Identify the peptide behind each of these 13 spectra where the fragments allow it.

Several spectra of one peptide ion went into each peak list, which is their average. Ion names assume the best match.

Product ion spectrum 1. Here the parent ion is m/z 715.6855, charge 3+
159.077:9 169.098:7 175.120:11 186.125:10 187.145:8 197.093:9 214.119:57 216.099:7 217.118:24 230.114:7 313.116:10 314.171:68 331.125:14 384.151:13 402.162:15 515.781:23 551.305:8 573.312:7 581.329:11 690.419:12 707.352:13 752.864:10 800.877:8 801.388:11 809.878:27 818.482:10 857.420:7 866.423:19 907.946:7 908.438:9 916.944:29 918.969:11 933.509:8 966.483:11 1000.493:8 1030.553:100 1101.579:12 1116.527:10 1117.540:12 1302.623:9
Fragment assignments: 1116.527 y9, 1302.623 y11 +SV, 752.864 y13++ +TT, 809.878 y14++ +N, 866.423 y15++ +I, 916.944 y16++ +T, 966.483 y17++ +V, 214.119 b2 +VN, 800.877 y14-H2O++, 801.388 y14-NH3++, 857.420 y15-H2O++, 907.946 y16-H2O++, 908.438 y16-NH3++, 197.093 b2-NH3, 186.125 a2, 1117.540 y9 13C
Top hit: VNVTINTTSVDTN(deam)HTERDK, likely, 70%; else VNVTIN(deam)TTSVDTNHTERDK, long shot, 15%

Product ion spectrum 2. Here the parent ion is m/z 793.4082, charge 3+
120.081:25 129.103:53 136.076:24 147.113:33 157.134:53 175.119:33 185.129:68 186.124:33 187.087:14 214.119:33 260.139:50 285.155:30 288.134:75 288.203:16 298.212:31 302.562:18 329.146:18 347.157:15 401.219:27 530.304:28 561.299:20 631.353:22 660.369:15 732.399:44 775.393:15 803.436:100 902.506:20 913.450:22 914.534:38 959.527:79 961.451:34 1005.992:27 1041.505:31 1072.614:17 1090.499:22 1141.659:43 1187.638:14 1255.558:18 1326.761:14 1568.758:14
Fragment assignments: 175.119 y1 +R, 288.203 y2 +I, 530.304 y5 +GQG, 631.353 y6 +T, 732.399 y7 +T, 803.436 y8 +A, 902.506 y9 +V, 959.527 y10 +G, 1072.614 y11 +L, 1187.638 y12 +N(deam), 288.134 b2 +TW, 401.219 b3 +L, 260.139 a2, 157.134 LA-CO internal, 185.129 LA internal, 186.124 NV-CO internal, 214.119 NV internal, 120.081 F immonium
Top hit: TWLAFTNVGNSN(deam)LGVATTGQGIR, likely, 70%; else TWLAFTN(deam)VGNSNLGVATTGQGIR, long shot, 15%; else TWLAFTNVGN(deam)SNLGVATTGQGIR, long shot, 15%

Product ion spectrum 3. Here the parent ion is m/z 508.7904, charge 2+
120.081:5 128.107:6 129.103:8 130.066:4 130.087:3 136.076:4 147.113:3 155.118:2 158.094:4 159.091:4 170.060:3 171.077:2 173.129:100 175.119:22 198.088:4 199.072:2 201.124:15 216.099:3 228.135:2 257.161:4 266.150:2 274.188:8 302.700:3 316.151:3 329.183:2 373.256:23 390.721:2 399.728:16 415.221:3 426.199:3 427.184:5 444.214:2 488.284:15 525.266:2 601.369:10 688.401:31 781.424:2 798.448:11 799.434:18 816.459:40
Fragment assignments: 175.119 y1 +R, 274.188 y2 +V, 373.256 y3 +V, 488.284 y4 +D, 601.369 y5 +L, 688.401 y6 +S, 816.459 y7 +Q, 201.124 b2 +TV, 329.183 b3 +Q, 158.094 y1-NH3, 257.161 y2-NH3, 798.448 y7-H2O, 799.434 y7-NH3, 399.728 y7-H2O++, 173.129 a2, 198.088 QS-H2O internal, 216.099 QS internal, 228.135 VQ internal, 316.151 SLD internal, 415.221 SLDV internal, 444.214 QSLD internal
Top hit: TVQSLDVVR, near certain, 99%
Mods: none | Explained intensity: 84% | Bond coverage: 7 of 8 | Species: Escherichia coli

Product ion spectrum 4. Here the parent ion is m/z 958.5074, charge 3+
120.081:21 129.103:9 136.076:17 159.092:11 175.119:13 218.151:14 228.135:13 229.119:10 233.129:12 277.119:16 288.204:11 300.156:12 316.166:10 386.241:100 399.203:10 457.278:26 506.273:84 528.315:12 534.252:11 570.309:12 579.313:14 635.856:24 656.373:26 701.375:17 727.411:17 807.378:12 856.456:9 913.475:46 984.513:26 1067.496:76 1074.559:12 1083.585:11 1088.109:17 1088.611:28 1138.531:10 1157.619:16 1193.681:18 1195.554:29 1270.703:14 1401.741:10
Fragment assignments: 218.151 y2 +AK, 386.241 y4 +PA, 457.278 y5 +A, 528.315 y6 +A, 656.373 y8 +GA, 727.411 y9 +A, 856.456 y10 +E, 913.475 y11 +G, 984.513 y12 +A, 1083.585 y13 +V, 1157.619 b12, 579.313 b12++, 1270.703 b13 +I, 635.856 b13++, 1401.741 b14 +M, 701.375 b14++, 129.103 y1-H2O, 570.309 b12-H2O++, 228.135 VAG internal, 229.119 EV internal, 277.119 FE internal, 300.156 EVA internal, 120.081 F immonium
Top hit: VNVGDKVSTGSLIMIFEVAGEAGAAAPAAK, very likely, 90%
Mods: none | Explained intensity: 56% | Bond coverage: 13 of 29

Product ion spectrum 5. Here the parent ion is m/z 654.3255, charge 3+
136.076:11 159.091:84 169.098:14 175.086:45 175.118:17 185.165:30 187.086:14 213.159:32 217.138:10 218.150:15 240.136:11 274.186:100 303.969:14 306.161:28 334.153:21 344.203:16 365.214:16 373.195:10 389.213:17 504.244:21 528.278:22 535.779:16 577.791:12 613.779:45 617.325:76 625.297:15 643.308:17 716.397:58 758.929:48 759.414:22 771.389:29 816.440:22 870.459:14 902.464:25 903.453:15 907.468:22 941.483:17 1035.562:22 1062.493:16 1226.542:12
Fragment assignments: 175.118 y1 +R, 274.186 y2 +V, 389.213 y3 +D, 504.244 y4 +D, 617.325 y5 +I, 716.397 y6 +V, 902.464 y7 +W, 1062.493 y8 +C(cam), 213.159 b2 +VL, 344.203 b3 +M, 771.389 b7, 185.165 a2, 373.195 MIQ internal, 159.091 W immonium, 903.453 y7 13C
Top hit: VLMIQEGQC(cam)WVIDDVR, near certain, 99%
Mods: carbamidomethylation on C9 | Explained intensity: 52% | Bond coverage: 11 of 15 | Species: Escherichia coli

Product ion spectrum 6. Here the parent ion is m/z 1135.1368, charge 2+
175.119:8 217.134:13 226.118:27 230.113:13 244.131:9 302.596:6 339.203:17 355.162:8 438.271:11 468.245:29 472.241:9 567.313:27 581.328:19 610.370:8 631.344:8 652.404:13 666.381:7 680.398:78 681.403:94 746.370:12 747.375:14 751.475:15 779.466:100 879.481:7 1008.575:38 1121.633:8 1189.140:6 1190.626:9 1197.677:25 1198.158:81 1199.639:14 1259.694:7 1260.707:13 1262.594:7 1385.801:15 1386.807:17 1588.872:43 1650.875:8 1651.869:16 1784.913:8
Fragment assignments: 175.119 y1 +R, 610.370 y5, 681.403 y6 +A, 879.481 y16++, 1121.633 b10, 666.381 b12++ +PL, 1588.872 b15 +AAD, 1259.694 y12-H2O, 1385.801 b13-NH3, 339.203 PQL internal, 355.162 ADAP internal, 468.245 PLAAD internal, 1386.807 b13-NH3 13C
Top hit: VAVLEQRVPEPLAADAPPQLR, very likely, 90%
Mods: none | Explained intensity: 31% | Bond coverage: 6 of 20

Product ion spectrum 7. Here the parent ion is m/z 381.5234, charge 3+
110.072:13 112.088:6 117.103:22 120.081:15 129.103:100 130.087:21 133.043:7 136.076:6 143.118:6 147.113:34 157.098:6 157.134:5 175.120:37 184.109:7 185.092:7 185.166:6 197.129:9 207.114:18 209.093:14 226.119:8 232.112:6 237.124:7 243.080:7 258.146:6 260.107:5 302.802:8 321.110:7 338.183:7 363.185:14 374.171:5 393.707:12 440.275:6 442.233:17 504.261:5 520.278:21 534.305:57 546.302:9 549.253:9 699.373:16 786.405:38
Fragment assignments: 175.120 y1 +R, 440.275 y3 +HK, 699.373 y6 +GAM, 786.405 y7 +S, 393.707 y7++, 442.233 y8++ +P, 260.107 b2 +VC(cam), 232.112 a2, 110.072 H immonium, 112.088 R-NH3 immonium, 133.043 C(cam) immonium
Top hit: VC(cam)PSGAMHKR, near certain, 99%
Mods: carbamidomethylation on C2 | Explained intensity: 27% | Bond coverage: 5 of 9

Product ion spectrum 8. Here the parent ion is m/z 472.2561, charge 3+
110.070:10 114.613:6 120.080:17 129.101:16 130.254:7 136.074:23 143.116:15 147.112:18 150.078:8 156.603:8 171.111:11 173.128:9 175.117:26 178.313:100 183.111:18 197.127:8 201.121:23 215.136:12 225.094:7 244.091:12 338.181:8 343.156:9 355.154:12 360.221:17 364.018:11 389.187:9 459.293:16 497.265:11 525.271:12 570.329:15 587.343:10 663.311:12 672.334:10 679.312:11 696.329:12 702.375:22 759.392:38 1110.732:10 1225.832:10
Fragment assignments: 147.112 y1 +K, 360.221 y3 +NV, 459.293 y4 +V, 587.343 y5 +Q, 702.375 y6 +D, 759.392 y7 +G, 171.111 b2 +VA, 129.101 y1-H2O, 570.329 y5-NH3, 525.271 b6-H2O, 143.116 a2, 343.156 DQV internal
Top hit: VAN(deam)LGSLGDQVNVK, near certain, 99%
Mods: deamidation on N3 | Explained intensity: 33% | Bond coverage: 7 of 13 | Species: Escherichia coli

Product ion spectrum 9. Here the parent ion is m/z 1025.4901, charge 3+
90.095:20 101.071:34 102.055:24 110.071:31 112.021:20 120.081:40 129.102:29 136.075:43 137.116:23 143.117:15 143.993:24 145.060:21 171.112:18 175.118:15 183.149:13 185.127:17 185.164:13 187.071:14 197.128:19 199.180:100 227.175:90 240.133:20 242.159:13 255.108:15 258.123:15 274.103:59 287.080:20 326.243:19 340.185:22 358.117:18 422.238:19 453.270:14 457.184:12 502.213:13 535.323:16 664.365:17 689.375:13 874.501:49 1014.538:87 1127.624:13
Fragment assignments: 422.238 y3 +FQK, 535.323 y4 +L, 664.365 y5 +E, 874.501 y7 +PI, 129.102 y1-H2O, 101.071 Q immonium, 102.055 E immonium, 120.081 F immonium, 136.075 Y immonium
Top hit: VTDVNRYRSGEIDM(ox)TN(deam)NSMPIELFQK, long shot, 20%; else VTDVN(deam)RYRSGEIDM(ox)TNNSMPIELFQK, long shot, 15%; else VTDVNRYRSGEIDM(ox)TNN(deam)SMPIELFQK, long shot, 15%; else VTDVNRYRSGEIDMTN(deam)NSM(ox)PIELFQK, long shot, 10%; else other, toss-up, 40%

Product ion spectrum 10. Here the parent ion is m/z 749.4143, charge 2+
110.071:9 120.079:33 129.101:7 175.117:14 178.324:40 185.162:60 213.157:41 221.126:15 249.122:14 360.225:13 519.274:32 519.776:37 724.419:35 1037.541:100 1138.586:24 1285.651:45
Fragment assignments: 175.117 y1 +R, 724.419 y5, 1037.541 y8 +PTD, 519.274 y8++, 1138.586 y9 +T, 1285.651 y10 +F, 213.157 b2 +VI, 360.225 b3 +F, 185.162 a2, 221.126 FT-CO internal, 249.122 FT internal, 110.071 H immonium, 120.079 F immonium, 519.776 y8++ 13C
Top hit: VIFTPTDWHLLR, very likely, 90%
Mods: none | Explained intensity: 91% | Bond coverage: 5 of 11 | Species: Escherichia coli

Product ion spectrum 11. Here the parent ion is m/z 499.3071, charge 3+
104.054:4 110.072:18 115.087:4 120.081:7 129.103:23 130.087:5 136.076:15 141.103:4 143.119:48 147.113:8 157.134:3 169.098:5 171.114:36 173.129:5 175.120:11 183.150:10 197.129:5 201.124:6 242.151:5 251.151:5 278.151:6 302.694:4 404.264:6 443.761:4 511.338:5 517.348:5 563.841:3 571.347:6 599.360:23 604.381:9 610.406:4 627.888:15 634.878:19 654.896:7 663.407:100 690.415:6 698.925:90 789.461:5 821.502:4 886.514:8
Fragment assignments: 147.113 y1 +K, 404.264 y3 +TR, 517.348 y4 +L, 604.381 y5 +S, 302.694 y5++, 789.461 y8 +GGA, 886.514 y9 +P, 443.761 y9++, 571.347 y11++ +RV, 627.888 y12++ +L, 663.407 y13++ +A, 698.925 y14++ +A, 171.114 b2 +VA, 242.151 b3 +A, 511.338 b5 +LR, 610.406 b6 +V, 821.502 b9 +PGG, 129.103 y1-H2O, 130.087 y1-NH3, 654.896 y13-NH3++, 143.119 a2, 173.129 SL-CO internal, 197.129 VP internal, 201.124 SL internal
Top hit: VAALRVPGGASLTRK, near certain, 99%
Mods: none | Explained intensity: 74% | Bond coverage: 12 of 14 | Species: Escherichia coli

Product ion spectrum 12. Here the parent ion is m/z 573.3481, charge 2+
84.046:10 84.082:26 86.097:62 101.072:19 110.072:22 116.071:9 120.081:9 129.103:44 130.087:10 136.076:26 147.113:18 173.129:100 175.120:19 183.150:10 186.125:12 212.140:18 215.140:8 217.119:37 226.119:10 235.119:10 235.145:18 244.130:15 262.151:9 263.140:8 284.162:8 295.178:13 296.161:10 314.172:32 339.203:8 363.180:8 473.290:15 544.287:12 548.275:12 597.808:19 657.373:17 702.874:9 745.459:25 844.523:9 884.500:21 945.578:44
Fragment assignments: 147.113 y1 +K, 745.459 y6, 844.523 y7 +V, 945.578 y8 +T, 473.290 y8++, 129.103 y1-H2O, 130.087 y1-NH3, 284.162 b3-H2O, 173.129 a2, 84.046 E-H2O immonium, 84.082 K-NH3 immonium, 86.097 L/I immonium
Top hit: TVTVSLRELK, very likely, 90%
Mods: none | Explained intensity: 47% | Bond coverage: 4 of 9 | Species: Escherichia coli

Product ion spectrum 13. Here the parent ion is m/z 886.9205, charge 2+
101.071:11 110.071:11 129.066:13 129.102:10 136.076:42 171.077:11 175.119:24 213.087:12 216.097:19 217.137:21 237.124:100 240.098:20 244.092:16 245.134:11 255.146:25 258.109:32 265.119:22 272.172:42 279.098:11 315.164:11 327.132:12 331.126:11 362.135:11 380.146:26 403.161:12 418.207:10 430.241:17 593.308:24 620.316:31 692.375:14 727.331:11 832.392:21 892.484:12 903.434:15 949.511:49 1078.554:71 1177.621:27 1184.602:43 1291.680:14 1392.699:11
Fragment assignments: 175.119 y1 +R, 272.172 y2 +P, 430.241 y4 +GT, 593.308 y5 +Y, 692.375 y6 +V, 892.484 y8 +SI, 949.511 y9 +G, 1078.554 y10 +E, 1177.621 y11 +V, 265.119 b2 +TY, 380.146 b3 +D, 255.146 y2-NH3, 362.135 b3-H2O, 237.124 a2, 279.098 YD internal, 136.076 Y immonium
Top hit: TYDTN(deam)VEGSIVYGTPR, near certain, 99%
Mods: deamidation on N5 | Explained intensity: 57% | Bond coverage: 11 of 15 | Species: Escherichia coli

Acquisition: The sample under study is from Escherichia coli. For these spectra the fragmentation method was HCD.